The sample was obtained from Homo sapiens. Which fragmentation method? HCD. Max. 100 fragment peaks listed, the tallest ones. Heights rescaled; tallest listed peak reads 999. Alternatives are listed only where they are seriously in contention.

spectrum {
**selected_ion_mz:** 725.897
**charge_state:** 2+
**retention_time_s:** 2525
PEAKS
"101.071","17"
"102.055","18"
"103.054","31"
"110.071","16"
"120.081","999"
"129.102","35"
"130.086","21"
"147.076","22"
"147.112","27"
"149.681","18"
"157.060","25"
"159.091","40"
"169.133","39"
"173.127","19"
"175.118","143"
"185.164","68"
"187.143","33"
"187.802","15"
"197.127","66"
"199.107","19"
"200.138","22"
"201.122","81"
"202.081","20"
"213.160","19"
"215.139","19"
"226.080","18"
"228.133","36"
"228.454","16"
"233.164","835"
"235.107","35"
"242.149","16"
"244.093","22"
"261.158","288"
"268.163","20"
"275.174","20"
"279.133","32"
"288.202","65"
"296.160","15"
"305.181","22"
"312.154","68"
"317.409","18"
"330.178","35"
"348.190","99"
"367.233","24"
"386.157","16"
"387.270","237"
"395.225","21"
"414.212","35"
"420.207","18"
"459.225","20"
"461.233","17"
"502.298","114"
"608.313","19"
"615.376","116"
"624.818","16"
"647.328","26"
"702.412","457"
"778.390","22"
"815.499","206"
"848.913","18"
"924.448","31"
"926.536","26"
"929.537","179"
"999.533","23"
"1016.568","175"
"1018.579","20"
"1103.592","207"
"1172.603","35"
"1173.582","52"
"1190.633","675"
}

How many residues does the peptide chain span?
A total of 13 residues.

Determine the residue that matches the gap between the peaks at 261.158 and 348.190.
The gap equals 87.032 and corresponds to serine (S), which has a residue mass of 87.032.

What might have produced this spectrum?
FLSSSNLSLDVLR
Probability: 0.99

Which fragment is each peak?
y1 at 175.12, y2 at 288.20, y3 at 387.27, y4 at 502.30, y5 at 615.38, y6 at 702.41, y7 at 815.50, y8 at 929.54, y9 at 1016.57, y10 at 1103.59, y11 at 1190.63, b2 at 261.16, b3 at 348.19, y9-NH3 at 999.53, b3-H2O at 330.18, a2 at 233.16, int(LS-CO) at 173.13, int(VL-CO) at 185.16, int(NL-CO) at 200.14, int(LS) at 201.12, int(SN) at 202.08, int(VL) at 213.16, int(NL) at 228.13, immonium F at 120.08

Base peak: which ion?
At m/z 120.081: immonium F, corresponding to the immonium ion of phenylalanine.

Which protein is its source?
Proteasome maturation protein (POMP, Q9Y244), residues 94 to 106.

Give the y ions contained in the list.
y1, y2, y3, y4, y5, y6, y7, y8, y9, y10 and y11.

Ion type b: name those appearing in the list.
b2 and b3.